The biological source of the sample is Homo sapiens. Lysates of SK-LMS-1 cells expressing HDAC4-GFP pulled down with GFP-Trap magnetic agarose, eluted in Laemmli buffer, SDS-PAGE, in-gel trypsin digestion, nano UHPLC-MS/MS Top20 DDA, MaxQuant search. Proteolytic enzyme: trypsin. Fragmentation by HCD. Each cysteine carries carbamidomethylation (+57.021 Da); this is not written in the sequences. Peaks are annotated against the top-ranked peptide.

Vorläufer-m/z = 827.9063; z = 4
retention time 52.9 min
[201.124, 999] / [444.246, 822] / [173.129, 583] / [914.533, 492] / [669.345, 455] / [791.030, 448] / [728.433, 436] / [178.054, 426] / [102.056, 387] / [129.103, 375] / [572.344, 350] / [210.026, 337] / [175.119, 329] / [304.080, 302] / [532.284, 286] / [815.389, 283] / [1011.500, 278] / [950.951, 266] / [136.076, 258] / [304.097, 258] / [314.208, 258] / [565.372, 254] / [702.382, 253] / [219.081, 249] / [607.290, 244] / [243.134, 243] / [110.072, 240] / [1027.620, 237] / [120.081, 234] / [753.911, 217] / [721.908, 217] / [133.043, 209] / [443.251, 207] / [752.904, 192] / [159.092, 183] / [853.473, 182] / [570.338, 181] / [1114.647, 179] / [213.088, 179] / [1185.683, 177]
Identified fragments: 444.246 = y(4), 572.344 = y(5) +K, 728.433 = y(7) +GV, 914.533 = y(9) +SV, 1027.620 = y(10) +L, 1114.647 = y(11) +S, 1185.683 = y(12) +A, 702.382 = y(14)^2 +AM[Oxidation], 752.904 = y(15)^2 +T, 201.124 = b(2) +SL, 314.208 = b(3) +I, 443.251 = b(4) +E, 129.103 = y(1)-H2O, 173.129 = a(2), 219.081 = internal AM[Oxidation], 243.134 = internal IE, 102.056 = imm. E, 133.043 = imm. C(cam)
Proposed peptides:
- SLIEAQTCENEEAETVTAM[Oxidation]ASLSVGVKPAEK (prob. 0.90)
Theoretical neutral mass: 3307.5800 Da | Matched intensity: 52% | Cleavages seen: 12 of 30 | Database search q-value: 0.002 | Observed mass: 3307.596 Da